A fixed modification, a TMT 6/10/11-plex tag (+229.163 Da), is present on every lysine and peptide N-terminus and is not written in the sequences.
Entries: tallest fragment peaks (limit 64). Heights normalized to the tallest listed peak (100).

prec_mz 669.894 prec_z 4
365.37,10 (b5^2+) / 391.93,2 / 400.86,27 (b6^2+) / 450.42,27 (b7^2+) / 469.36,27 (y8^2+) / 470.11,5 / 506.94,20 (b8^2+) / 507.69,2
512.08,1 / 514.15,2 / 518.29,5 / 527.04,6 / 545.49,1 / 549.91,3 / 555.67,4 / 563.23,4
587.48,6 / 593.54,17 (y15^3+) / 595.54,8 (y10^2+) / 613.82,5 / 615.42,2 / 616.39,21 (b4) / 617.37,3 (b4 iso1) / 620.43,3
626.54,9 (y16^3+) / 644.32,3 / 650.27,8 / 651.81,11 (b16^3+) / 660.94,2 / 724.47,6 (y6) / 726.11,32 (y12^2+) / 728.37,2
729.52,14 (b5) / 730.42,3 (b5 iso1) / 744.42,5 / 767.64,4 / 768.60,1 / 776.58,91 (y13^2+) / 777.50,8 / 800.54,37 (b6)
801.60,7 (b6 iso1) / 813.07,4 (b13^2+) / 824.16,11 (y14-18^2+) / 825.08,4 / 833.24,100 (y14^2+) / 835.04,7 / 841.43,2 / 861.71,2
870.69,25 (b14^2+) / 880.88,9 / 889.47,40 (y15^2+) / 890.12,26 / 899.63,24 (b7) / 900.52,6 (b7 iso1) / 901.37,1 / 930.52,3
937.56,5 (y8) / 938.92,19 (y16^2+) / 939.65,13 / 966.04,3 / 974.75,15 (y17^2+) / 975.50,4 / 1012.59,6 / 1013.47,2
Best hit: TLTAIAVILTNFHDGRPLPIER
Estimated confidence: very strong
Elemental formula: C119[13C]4H203N32[15N]O33
Bond coverage: 11 of 21
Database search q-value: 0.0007
From protein: Helicase-like transcription factor (HLTF, Q14527)
Residues: 301-322
Taxon: Homo sapiens

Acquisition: The sample was obtained from Homo sapiens. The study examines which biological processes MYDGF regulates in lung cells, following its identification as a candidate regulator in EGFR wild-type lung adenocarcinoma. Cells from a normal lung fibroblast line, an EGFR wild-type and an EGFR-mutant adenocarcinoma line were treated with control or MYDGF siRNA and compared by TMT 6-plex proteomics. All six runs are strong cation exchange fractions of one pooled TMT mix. Peptides were produced with trypsin as the protease. The measurements used Orbitrap Fusion Lumos as the mass spectrometer and CID for fragmentation. The fragment scans are low resolution (about ±0.5 m/z).